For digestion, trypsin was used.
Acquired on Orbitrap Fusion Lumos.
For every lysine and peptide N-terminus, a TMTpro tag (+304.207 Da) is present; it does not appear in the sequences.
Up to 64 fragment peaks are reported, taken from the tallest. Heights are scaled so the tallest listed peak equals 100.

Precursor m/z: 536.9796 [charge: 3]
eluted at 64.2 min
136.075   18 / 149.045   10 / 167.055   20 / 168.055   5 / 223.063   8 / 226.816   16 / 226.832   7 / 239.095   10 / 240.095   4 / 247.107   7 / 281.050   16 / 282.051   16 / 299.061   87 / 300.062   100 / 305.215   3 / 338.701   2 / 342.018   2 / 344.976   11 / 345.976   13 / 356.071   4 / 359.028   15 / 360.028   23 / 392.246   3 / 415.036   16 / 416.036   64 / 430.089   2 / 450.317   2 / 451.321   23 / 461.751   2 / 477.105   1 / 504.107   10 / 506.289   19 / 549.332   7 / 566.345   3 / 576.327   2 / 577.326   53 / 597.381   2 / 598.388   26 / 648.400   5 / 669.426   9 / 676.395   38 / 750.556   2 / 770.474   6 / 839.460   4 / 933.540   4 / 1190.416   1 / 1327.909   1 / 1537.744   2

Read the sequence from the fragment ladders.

The precursor ion (m/z 536.9796, charge 3+) has a neutral mass of 1607.917 Da.

From a start of water plus a proton (19.018), the y ions read from the C-terminal end:
y1 451.321: +432.303 = K(+304.21)
y2 598.388: +147.067 = F
y3 669.426: +71.038 = A
y4 770.474: +101.048 = T
y5 933.540: +163.066 = Y
Going from the last y ion to the whole peptide (MH+): 675.38 = residues not identified by this step

b series, read from the N-terminus, beginning at a proton (1.007):
b1 392.246: +391.239 = S with the terminal +304.21
b2 506.289: +114.043 = N
b3 577.326: +71.037 = A
b4 676.395: +99.069 = V
b5 839.460: +163.065 = Y

Calculated mass 1607.917 Da; matched peptide SNAVYTAFK.

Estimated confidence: high, 99%
Assignments:
136.075: Imm-Y
305.215: whole tag
392.246: b1
451.321: y1
506.289: b2
549.332: a3
577.326: b3
598.388: y2
648.400: a4
669.426: y3
676.395: b4
770.474: y4
839.460: b5
933.540: y5